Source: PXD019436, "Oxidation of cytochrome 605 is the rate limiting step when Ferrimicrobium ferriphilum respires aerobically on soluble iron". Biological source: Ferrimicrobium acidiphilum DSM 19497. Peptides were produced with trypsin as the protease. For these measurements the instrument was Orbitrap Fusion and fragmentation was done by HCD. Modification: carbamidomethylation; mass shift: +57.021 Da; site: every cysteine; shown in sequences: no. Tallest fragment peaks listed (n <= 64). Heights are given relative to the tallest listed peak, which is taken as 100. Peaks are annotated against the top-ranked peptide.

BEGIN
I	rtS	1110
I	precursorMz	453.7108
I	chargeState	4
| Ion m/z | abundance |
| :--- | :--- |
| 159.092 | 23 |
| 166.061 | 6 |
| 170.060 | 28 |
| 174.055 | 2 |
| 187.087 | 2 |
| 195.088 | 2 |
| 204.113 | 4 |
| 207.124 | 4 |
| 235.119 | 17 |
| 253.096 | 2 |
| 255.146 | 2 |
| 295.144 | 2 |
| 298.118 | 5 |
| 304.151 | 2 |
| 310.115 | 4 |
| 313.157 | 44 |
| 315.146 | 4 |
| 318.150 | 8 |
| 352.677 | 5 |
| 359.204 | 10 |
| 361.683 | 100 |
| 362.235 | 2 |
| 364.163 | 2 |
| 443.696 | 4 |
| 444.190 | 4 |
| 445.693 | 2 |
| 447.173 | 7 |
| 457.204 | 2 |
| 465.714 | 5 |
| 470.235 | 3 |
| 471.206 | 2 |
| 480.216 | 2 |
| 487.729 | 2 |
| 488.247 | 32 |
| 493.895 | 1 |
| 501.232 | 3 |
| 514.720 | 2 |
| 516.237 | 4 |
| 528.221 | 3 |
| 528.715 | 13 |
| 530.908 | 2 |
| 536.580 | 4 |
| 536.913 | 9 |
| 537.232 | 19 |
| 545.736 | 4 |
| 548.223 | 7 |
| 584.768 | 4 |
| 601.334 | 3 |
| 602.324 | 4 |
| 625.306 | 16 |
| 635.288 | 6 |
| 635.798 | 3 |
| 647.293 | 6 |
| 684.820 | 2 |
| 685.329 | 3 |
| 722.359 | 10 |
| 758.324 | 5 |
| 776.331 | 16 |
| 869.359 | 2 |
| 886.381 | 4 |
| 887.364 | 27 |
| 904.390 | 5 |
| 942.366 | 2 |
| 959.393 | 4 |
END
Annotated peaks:
- 159.092: Imm-W
- 195.088: HG internal
- 207.124: PH-CO internal
- 235.119: PH internal
- 253.096: HD internal
- 255.146: y2-NH3
- 298.118: b2-NH3
- 304.151: y5-H2O^2
- 310.115: GHD internal
- 313.157: y5^2
- 315.146: b2
- 352.677: y6-H2O^2
- 359.204: y3
- 361.683: y6^2
- 364.163: b9^3
- 444.190: b3
- 447.173: HGHD internal
- 470.235: y4-H2O
- 487.729: y8^2
- 488.247: y4
- 516.237: y9^2
- 537.232: b9-NH3^2
- 545.736: b9^2
- 584.768: y10^2
- 625.306: y5
- 635.288: y11^2
- 684.820: y12^2
- 722.359: y6
Putative IDs: {"WQEVTHGHDPHESPR": "99%"}
Molecular formula: C78H110N26O25
Theoretical neutral mass: 1810.8135 Da
Error: +0.3 ppm
Intensity explained: 63%
Backbone bonds with an ion: 10 of 14
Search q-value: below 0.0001
Observed mass: 1810.814 Da
Order taken from the database: W1-Q2, H8-D9, S13-R15